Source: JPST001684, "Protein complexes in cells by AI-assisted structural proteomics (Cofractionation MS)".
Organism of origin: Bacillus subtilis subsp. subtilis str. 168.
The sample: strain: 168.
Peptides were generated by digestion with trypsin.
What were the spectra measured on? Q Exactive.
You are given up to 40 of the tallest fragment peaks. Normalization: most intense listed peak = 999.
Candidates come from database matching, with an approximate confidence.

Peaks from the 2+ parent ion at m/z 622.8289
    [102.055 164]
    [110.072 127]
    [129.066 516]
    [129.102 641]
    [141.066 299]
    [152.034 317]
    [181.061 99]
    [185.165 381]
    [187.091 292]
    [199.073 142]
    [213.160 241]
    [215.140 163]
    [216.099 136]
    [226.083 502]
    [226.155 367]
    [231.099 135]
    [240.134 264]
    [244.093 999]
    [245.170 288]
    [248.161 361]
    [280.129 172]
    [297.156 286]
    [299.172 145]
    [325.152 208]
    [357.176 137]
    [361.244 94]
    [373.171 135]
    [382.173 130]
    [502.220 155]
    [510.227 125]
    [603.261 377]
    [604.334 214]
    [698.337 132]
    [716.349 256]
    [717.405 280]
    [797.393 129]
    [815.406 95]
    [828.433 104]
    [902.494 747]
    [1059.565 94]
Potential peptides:
#1 ENVGQIDQITK | firm
Modified residues: none | Elemental formula: C52H89N15O20 | Calculated mass: 1243.6408 Da | Mass error: +1.9 ppm | Share of listed intensity explained: 44% | Bonds covered: 5 of 10 | Source protein: Putative sensory transducer protein YfmS (yfmS, O06477) | Neutral mass: 1243.643 Da
Annotation:
248.161  y2
361.244  y3
604.334  y5
902.494  y8
244.093  b2
129.102  y1-H2O
226.083  b2-H2O
325.152  b3-H2O
382.173  b4-H2O
510.227  b5-H2O
102.055  a1
216.099  a2
299.172  internal-GQI
357.176  internal-QID